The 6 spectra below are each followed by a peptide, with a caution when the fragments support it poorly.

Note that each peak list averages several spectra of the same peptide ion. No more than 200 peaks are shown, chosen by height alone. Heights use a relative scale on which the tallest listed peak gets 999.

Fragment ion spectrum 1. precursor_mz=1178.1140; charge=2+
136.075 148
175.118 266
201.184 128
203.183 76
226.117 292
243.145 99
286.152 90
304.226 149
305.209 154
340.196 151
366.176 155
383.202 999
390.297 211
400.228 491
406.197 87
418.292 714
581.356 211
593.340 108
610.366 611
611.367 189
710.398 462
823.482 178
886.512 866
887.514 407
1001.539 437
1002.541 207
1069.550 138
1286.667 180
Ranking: {"[iTRAQ8plex]-IYELMDAVDDYIPIPQR": "confident"}
Peak assignments:
ion	m/z
imm. Y	136.075
y1	175.118
internal-PQ	226.117
y2-NH3	286.152
cleaved tag	305.209
y3-NH3	383.202
a1	390.297
y3	400.228
internal-YEL	406.197
b1	418.292
b2	581.356
y5-NH3	593.340
y5	610.366
y5 M+1	611.367
b3	710.398
b4	823.482
y7	886.512
y7 M+1	887.514
y8	1001.539
y8 M+1	1002.541
b6	1069.550
y11	1286.667

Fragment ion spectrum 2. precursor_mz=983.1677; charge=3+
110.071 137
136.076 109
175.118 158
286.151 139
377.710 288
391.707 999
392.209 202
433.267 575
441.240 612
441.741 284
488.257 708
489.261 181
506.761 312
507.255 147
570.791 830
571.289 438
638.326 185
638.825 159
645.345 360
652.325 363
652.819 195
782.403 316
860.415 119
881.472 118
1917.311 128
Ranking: {"[iTRAQ8plex]-QPDHVMQYLLAELGTSGSLDGQQR": "probable"}
Peak assignments:
ion	m/z
imm. H	110.071
imm. Y	136.076
y1	175.118
y2-NH3	286.151
b4++	391.707
b4++ M+1	392.209
b1	433.267
b5++	441.240
b5++ M+1	441.741
y4	488.257
y4 M+1	489.261
b6++	506.761
b6++ M+1	507.255
b7++	570.791
b7++ M+1	571.289
b3	645.345
b8++	652.325
b8++ M+1	652.819
b4	782.403
y8	860.415
b5	881.472

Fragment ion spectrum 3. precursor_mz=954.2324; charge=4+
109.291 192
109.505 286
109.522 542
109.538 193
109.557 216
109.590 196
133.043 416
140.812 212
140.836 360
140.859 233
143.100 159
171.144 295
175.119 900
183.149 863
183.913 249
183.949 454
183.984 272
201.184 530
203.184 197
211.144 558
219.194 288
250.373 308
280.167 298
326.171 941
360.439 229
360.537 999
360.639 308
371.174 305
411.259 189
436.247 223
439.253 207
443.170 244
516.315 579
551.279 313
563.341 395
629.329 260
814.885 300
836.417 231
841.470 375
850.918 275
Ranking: {"[iTRAQ8plex]-MDNC[Carbamidomethyl]K[iTRAQ8plex]PC[Carbamidomethyl]GGAIPLC[Carbamidomethyl]MVGEFNLPLDIIDR": "probable"}
Peak assignments:
ion	m/z
imm. C(cam)	133.043
y1	175.119
internal-PLD	326.171
internal-PLC[Carbamidomethyl]	371.174
b1	436.247
internal-LPLD	439.253
internal-PC[Carbamidomethyl]GGA	443.170
y4	516.315
b2	551.279
b5++	629.329
b9++	814.885
y7	841.470

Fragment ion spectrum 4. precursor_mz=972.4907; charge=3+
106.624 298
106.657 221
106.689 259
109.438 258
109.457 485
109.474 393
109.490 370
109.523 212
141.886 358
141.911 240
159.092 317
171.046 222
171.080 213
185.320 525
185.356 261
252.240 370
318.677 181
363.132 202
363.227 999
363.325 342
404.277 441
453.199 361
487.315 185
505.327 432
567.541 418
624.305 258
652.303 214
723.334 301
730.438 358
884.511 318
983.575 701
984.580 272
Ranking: {"[iTRAQ8plex]-VTPQPGVPPEEAGAAVAAESSTGTWTT": "possible"}
Peak assignments:
ion	m/z
imm. W	159.092
b1	404.277
internal-PPEE	453.199
b2-H2O	487.315
b2	505.327
b4	730.438
b6	884.511
b7	983.575
b7 M+1	984.580

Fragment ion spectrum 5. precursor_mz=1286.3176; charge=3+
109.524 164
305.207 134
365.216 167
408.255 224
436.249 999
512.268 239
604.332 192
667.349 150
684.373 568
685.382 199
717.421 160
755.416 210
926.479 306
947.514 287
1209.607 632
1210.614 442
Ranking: {"[iTRAQ8plex]-MPALTEIFGDDSVLQFGGGTLGHPWGNAPGAVANR": "possible"}
Peak assignments:
ion	m/z
cleaved tag	305.207
a1	408.255
b1	436.249
internal-PALTE	512.268
b3	604.332
y7-NH3	667.349
y7	684.373
y7 M+1	685.382
b4	717.421
y8	755.416
y10	926.479
b6	947.514
y12	1209.607
y12 M+1	1210.614

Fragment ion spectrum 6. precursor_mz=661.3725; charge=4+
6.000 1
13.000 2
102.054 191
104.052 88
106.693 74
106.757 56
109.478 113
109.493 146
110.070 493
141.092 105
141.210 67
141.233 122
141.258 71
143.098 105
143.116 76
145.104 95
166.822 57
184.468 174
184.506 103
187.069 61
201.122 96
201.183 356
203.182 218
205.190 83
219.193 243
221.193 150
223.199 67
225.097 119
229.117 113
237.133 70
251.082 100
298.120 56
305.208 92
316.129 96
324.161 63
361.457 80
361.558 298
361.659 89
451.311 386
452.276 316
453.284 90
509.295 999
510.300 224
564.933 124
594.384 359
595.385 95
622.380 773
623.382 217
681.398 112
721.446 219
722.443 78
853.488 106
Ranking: {"[iTRAQ8plex]-FGIVEGLMTTVHSITATQ[Deamidated]K[iTRAQ8plex]": "probable"}
Peak assignments:
ion	m/z
imm. E	102.054
imm. M	104.052
imm. H	110.070
internal-EG	187.069
internal-TV	201.122
internal-HS	225.097
internal-VE	229.117
internal-VH	237.133
cleaved tag	305.208
internal-VHS	324.161
y1	451.311
b1	452.276
b1 M+1	453.284
b2	509.295
b2 M+1	510.300
a3	594.384
a3 M+1	595.385
b3	622.380
b3 M+1	623.382
y3	681.398
b4	721.446
b4 M+1	722.443
y5	853.488

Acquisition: This sample is of Arabidopsis thaliana origin. Fragmentation used: HCD.